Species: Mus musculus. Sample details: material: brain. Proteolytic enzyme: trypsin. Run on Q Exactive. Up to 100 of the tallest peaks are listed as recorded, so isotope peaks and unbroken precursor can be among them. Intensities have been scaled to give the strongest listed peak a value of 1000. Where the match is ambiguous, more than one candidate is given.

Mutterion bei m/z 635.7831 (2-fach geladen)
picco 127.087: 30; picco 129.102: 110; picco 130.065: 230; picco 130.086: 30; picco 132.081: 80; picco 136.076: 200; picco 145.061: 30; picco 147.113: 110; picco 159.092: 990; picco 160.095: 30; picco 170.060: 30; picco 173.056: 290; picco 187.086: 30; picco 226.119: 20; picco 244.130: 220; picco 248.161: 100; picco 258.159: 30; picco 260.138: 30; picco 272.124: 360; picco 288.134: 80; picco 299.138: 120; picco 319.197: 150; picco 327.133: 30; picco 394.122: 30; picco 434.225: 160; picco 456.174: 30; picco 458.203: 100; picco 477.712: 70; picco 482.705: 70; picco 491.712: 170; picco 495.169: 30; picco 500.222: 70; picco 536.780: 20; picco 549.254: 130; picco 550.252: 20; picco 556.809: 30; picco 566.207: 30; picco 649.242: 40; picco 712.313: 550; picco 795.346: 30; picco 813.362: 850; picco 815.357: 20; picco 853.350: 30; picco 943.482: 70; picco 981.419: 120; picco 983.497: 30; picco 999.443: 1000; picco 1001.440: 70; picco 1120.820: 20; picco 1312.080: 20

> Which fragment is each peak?
147.113 (y(1) +K); 248.161 (y(2) +T); 319.197 (y(3) +A); 434.225 (y(4) +D); 549.254 (y(5) +D); 712.313 (y(6) +Y); 813.362 (y(7) +T); 999.443 (y(8) +W); 500.222 (y(8)++); 173.056 (b(2) +DG); 272.124 (b(3) +V); 458.203 (b(4) +W); 129.102 (y(1)-H2O); 130.086 (y(1)-NH3); 795.346 (y(7)-H2O); 491.712 (y(8)-NH3++); 145.061 (a(2)); 244.130 (a(3)); 260.138 (internal WT-CO); 288.134 (internal WT); 394.122 (internal YDD); 495.169 (internal TYDD); 136.076 (imm(Y)); 159.092 (imm(W)); 160.095 (imm(W) iso1); 550.252 (y(5) iso1)

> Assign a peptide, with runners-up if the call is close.
DGVWTYDDATK [confident, 99%]

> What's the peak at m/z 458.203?
It is b(4) at m/z 458.203: the first 4 residues (DGVW), charge 1+.

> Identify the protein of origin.
Immunoglobulin G-binding protein G (spg, P06654, Streptococcus sp.), residues 336 to 346.

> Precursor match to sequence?
Since the calculated m/z is 635.7829, the error works out to +0.2 ppm.

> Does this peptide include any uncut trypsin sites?
No missed cleavages.